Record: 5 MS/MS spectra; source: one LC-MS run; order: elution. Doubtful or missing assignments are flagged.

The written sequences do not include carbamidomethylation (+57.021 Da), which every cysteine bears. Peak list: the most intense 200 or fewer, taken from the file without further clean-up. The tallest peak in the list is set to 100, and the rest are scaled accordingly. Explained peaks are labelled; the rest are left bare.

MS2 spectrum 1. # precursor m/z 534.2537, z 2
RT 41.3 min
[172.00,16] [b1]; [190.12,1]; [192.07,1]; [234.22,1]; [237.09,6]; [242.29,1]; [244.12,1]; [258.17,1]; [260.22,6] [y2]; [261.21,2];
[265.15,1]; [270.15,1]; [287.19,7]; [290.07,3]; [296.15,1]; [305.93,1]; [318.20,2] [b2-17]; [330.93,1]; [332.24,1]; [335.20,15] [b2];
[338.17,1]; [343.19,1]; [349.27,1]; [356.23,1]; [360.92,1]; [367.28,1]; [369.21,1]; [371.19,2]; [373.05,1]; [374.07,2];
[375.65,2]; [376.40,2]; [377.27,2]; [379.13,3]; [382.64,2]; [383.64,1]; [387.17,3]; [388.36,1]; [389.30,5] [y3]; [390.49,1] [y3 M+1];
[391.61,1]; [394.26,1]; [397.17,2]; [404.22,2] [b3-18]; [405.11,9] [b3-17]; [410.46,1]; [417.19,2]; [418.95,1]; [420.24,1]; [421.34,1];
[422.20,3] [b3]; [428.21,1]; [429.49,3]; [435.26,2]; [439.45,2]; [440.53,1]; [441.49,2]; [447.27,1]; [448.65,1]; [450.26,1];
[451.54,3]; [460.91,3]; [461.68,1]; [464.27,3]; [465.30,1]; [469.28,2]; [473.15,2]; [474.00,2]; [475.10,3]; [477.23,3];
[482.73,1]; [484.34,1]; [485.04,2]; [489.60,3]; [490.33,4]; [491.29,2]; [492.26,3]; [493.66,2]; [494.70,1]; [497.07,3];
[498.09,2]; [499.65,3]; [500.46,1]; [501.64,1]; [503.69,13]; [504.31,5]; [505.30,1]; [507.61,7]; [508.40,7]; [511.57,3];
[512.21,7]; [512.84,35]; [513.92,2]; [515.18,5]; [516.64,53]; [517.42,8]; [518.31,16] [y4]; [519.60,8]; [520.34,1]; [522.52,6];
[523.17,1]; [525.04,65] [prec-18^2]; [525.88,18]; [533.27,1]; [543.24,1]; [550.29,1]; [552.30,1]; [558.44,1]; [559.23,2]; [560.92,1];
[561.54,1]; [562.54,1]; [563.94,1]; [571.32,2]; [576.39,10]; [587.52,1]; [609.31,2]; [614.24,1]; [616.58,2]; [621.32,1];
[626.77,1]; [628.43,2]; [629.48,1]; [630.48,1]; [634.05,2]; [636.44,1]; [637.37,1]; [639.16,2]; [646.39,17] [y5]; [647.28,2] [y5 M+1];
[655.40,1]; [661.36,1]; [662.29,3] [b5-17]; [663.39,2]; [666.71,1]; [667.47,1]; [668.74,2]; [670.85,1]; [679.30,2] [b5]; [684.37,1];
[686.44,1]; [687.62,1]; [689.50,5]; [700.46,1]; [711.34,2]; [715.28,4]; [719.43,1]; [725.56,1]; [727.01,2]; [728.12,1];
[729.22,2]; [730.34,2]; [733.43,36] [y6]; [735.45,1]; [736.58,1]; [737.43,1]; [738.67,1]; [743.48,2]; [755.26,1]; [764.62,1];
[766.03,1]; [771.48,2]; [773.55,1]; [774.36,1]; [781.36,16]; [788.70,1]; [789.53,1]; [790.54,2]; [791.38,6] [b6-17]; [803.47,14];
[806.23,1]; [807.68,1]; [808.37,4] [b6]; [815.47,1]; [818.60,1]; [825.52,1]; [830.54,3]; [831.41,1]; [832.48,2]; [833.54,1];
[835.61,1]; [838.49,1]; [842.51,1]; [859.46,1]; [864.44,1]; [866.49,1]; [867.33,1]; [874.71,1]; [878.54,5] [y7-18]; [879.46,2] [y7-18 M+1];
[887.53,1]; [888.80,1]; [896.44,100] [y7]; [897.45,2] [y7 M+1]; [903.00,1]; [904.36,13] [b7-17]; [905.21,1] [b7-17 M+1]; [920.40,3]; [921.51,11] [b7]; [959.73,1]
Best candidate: (+43.01)-QYSQEELK
How sure: 0.75

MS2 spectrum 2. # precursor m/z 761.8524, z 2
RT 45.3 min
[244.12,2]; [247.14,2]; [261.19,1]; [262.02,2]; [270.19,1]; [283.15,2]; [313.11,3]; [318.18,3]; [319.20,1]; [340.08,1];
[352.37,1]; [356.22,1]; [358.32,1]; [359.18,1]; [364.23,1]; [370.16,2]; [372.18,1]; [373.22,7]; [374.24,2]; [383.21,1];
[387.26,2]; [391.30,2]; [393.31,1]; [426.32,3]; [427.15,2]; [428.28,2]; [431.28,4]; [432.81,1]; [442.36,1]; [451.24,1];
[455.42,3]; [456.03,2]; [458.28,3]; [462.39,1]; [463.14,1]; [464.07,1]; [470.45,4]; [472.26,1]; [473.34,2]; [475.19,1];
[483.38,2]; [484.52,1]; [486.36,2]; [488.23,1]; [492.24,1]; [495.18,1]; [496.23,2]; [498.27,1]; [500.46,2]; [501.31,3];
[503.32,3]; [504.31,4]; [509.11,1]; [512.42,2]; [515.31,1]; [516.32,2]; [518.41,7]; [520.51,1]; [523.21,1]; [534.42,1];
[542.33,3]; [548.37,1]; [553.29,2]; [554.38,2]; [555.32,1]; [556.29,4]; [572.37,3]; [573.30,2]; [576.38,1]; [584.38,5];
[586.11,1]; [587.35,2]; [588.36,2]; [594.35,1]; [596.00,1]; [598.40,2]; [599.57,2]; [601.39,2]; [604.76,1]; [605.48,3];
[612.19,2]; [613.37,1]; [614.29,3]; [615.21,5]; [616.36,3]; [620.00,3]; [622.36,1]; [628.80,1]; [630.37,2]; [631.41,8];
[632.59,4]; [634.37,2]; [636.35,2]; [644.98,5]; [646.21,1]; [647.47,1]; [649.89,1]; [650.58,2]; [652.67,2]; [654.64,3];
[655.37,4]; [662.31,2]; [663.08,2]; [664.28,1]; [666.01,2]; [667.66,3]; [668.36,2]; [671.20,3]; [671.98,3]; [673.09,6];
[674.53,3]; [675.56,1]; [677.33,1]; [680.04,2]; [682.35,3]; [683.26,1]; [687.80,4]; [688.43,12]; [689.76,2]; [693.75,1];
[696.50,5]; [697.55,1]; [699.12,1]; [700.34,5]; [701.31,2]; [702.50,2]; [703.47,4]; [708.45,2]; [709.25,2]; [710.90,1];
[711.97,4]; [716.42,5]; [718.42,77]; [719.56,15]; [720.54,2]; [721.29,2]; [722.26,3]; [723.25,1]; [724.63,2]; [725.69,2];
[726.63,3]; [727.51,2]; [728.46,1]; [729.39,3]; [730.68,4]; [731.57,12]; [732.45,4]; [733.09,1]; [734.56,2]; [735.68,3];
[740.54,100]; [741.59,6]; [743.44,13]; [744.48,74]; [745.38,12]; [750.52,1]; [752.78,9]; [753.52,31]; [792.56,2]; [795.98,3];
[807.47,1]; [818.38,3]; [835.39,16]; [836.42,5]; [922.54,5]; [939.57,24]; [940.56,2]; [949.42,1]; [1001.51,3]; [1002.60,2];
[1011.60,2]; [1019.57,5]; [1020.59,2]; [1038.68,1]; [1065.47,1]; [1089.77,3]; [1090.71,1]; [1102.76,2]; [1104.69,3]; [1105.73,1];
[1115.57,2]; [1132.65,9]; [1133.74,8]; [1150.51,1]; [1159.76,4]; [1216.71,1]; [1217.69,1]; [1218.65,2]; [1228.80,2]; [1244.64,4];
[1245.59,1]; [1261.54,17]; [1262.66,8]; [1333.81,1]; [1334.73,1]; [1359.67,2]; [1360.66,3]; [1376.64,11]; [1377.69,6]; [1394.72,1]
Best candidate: unassigned

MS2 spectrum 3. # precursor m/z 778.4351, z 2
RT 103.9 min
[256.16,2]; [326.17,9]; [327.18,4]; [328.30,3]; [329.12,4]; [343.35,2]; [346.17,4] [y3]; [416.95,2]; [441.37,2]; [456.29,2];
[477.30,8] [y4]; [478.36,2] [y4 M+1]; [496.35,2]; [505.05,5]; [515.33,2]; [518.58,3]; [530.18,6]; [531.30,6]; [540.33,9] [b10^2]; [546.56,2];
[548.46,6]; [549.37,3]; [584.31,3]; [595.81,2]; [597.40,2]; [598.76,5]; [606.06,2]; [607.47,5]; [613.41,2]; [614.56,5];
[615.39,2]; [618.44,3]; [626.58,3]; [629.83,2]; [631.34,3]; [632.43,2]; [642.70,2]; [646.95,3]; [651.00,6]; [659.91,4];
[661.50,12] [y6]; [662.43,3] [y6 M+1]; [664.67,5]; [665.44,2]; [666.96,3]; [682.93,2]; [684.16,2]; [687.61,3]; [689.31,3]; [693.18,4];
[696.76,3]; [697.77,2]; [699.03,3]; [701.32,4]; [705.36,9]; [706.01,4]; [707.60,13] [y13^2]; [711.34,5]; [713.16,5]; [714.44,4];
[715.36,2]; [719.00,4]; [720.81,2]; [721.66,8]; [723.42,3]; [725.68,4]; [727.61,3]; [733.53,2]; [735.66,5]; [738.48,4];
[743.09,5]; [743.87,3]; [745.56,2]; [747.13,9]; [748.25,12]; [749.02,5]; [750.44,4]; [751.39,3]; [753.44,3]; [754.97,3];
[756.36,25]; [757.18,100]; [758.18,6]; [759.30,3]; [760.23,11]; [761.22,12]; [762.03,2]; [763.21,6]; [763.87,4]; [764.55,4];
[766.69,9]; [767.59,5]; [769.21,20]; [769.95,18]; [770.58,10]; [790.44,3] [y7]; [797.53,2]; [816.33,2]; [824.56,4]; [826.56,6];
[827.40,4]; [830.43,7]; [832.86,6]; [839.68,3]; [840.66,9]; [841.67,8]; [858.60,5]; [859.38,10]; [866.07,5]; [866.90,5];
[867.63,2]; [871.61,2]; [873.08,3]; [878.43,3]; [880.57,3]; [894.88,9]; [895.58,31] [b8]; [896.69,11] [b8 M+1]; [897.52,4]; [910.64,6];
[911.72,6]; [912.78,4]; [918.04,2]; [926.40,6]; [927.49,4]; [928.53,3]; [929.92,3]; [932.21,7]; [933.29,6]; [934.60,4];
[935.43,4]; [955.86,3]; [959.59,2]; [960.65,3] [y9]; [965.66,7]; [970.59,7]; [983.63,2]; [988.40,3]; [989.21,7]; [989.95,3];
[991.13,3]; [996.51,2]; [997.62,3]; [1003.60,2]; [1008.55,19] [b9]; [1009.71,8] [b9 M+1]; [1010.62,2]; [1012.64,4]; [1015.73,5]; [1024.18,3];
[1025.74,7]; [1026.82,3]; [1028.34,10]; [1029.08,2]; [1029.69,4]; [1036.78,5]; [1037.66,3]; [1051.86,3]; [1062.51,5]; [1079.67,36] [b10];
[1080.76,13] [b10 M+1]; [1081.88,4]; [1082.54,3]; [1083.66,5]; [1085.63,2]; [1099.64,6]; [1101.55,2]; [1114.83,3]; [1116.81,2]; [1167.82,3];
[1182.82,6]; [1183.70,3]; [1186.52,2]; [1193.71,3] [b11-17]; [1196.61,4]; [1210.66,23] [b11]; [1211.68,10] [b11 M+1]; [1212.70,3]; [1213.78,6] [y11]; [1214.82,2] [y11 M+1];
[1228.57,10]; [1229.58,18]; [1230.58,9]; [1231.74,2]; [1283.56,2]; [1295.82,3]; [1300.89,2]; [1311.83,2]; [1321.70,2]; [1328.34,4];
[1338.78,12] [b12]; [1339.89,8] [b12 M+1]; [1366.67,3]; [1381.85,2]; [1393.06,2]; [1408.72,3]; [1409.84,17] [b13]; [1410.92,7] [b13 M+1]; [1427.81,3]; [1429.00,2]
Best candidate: (+43.01)-VISPRAVEIAMQAK
How sure: 0.85
Mods: carbamylation on the N-terminus
Source protein: Aspartokinase 1 (dapG, Q04795)
Location: 215-228
Species: Bacillus subtilis
Order taken from the database: I2-S3, P4-R5, A6-V7

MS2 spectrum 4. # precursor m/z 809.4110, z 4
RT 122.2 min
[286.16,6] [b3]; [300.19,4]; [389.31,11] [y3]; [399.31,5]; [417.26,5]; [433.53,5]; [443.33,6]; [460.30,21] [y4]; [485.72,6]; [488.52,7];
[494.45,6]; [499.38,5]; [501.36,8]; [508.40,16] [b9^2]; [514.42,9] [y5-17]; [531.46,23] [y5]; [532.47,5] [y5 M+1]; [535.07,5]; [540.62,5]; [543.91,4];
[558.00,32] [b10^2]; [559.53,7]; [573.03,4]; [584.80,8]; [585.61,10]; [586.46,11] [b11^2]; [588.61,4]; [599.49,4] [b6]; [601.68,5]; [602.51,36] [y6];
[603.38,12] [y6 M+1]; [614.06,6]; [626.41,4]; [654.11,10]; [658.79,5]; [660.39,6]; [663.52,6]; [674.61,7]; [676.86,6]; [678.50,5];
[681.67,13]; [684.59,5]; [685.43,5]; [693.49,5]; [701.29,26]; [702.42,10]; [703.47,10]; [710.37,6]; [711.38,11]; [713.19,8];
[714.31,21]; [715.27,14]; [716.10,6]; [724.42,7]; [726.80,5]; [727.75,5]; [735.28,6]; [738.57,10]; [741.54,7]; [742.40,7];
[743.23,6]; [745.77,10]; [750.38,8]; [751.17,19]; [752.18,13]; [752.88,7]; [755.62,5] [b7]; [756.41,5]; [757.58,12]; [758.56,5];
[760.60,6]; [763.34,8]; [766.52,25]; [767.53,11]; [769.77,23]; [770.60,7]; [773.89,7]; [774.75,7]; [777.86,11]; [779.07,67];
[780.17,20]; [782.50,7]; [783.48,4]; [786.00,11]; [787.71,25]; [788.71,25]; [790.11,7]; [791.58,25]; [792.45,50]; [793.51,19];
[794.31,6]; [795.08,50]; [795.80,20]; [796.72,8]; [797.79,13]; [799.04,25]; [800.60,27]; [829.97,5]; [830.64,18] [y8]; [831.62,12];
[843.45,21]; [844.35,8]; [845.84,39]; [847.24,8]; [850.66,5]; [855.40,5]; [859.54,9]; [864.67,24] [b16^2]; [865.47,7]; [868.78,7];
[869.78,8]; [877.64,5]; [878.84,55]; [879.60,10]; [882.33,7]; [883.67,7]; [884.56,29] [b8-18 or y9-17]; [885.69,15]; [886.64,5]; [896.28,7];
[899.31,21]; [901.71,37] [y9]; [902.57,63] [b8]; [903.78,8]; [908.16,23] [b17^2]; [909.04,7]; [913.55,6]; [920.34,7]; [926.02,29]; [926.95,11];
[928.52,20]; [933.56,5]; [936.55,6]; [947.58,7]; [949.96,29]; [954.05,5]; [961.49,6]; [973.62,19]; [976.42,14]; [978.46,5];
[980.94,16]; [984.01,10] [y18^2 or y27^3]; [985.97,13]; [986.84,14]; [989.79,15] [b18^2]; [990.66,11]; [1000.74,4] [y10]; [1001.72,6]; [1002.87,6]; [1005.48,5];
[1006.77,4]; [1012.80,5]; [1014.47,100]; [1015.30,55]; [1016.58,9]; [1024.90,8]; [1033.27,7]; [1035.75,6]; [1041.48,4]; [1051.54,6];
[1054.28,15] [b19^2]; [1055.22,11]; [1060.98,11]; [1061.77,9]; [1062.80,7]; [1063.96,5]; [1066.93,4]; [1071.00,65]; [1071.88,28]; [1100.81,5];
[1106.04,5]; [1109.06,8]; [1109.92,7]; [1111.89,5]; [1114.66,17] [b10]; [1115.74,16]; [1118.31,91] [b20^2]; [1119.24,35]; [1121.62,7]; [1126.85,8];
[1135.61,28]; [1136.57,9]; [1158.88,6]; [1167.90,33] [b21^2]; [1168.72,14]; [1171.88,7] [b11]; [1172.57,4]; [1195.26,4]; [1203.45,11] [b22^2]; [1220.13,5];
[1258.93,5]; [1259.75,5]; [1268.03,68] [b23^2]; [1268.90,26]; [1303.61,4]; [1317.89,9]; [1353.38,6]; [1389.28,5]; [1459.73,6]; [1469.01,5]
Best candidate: IGDGQQRFIVGPCAVESYEQVAEVAAAAK(+43.01)K
How sure: 0.90
Mods: carbamylation on K29
Source protein: Protein AroA(G) (aroA, P39912)
Location: 114-143
Species: Bacillus subtilis
Order taken from the database: I1-D3, G4-Q6, P12-E16, A28-K30

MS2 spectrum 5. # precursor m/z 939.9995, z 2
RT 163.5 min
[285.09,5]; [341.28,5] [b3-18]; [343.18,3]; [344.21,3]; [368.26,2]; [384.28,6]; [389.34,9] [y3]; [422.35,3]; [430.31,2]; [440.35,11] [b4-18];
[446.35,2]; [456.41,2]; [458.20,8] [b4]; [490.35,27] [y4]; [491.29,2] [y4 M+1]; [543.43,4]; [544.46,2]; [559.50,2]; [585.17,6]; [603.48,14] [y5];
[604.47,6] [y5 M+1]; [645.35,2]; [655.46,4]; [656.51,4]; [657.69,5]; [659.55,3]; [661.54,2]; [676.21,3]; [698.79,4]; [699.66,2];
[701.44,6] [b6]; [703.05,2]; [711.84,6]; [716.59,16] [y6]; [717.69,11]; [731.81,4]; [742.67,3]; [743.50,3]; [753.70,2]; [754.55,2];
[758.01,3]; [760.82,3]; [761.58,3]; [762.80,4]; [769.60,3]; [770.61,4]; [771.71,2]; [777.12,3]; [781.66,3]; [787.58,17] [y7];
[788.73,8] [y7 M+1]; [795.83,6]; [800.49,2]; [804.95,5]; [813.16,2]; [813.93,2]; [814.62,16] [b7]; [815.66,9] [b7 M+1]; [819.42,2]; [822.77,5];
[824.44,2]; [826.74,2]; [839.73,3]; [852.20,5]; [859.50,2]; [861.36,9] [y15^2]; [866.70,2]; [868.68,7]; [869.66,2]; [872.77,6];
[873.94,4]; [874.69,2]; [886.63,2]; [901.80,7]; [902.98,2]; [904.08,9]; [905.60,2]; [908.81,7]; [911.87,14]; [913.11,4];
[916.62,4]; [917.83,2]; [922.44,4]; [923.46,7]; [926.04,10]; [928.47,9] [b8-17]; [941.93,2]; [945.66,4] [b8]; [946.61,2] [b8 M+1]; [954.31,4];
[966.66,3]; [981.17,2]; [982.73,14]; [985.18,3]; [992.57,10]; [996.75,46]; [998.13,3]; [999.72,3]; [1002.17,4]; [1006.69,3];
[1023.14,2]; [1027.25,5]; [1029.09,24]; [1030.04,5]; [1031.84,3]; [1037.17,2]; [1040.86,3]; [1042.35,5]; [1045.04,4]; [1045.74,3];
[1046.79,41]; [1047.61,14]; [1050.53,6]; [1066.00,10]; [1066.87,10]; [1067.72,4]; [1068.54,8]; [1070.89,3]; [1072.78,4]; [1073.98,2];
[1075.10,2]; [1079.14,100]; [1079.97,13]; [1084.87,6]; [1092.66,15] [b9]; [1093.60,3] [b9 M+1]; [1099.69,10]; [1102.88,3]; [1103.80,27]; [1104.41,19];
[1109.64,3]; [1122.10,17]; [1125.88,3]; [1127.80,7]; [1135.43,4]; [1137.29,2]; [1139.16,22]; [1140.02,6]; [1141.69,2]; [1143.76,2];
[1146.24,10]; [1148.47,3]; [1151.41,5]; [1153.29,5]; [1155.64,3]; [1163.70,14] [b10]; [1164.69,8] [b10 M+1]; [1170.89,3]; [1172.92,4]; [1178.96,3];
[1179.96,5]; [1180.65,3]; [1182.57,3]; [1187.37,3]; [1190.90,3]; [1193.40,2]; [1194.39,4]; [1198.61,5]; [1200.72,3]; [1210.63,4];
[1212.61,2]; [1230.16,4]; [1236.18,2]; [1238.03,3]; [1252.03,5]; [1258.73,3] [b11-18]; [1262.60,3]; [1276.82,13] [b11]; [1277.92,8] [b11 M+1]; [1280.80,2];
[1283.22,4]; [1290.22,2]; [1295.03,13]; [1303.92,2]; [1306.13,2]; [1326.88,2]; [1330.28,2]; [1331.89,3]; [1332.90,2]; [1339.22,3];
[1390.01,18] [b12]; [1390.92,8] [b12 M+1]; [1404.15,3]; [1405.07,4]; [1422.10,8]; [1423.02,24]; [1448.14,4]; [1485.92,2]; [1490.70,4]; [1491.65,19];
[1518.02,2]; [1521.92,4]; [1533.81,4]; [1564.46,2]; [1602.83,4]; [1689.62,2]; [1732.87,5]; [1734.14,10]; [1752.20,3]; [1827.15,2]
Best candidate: (+43.01)-DISVQDLMFALLTELK
How sure: 0.90
Mods: carbamylation on the N-terminus
Source protein: Octanoyl-[GcvH]:protein N-octanoyltransferase (lipL, P39648)
Location: 231-246
Species: Bacillus subtilis
Order taken from the database: I2-V4, Q5-D6, E14-K16

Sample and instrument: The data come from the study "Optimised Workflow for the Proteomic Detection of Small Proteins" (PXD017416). Derived from Bacillus subtilis subsp. subtilis str. 168. Experimental condition: strain: 168 trp+; material: cells; extract: Lys-C digest; method: LTQ Orbitrap Elite, CID. MS/MS fragmentation: CID. Fragment m/z values are accurate only to about 0.5.